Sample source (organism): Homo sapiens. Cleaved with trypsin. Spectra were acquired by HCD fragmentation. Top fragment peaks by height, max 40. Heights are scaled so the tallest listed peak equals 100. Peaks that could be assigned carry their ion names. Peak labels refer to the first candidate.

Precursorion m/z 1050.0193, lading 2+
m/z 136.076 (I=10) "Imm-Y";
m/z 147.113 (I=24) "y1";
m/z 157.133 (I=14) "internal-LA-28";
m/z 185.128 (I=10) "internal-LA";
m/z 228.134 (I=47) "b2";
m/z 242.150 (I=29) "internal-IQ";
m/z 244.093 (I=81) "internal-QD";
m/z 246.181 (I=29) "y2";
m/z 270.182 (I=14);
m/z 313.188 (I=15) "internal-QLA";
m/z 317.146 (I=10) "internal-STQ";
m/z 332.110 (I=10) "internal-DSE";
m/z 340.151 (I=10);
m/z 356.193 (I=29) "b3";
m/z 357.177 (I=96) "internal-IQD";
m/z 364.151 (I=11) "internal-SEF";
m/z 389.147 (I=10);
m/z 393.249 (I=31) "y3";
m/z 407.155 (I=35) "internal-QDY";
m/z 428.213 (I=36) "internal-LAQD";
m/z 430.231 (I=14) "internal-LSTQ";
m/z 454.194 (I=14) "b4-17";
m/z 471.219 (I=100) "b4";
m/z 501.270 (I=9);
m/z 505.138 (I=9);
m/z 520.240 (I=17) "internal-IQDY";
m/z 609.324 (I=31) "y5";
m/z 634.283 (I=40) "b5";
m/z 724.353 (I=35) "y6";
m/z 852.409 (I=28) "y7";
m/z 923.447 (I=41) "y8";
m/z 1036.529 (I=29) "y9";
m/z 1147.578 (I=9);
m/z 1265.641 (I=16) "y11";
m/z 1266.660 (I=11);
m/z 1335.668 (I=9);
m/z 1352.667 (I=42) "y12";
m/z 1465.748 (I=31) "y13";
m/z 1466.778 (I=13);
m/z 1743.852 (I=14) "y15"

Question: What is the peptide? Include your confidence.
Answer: [Carbamyl]-AIQDYLSTQLAQDSEFVK
Est. probability: 99%
Close rivals: none found

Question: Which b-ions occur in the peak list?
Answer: b2, b3, b4 and b5.

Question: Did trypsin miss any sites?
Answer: Zero.

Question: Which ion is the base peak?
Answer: Assignment for m/z 471.219: b4, i.e. the first 4 residues (AIQD), charge 1+.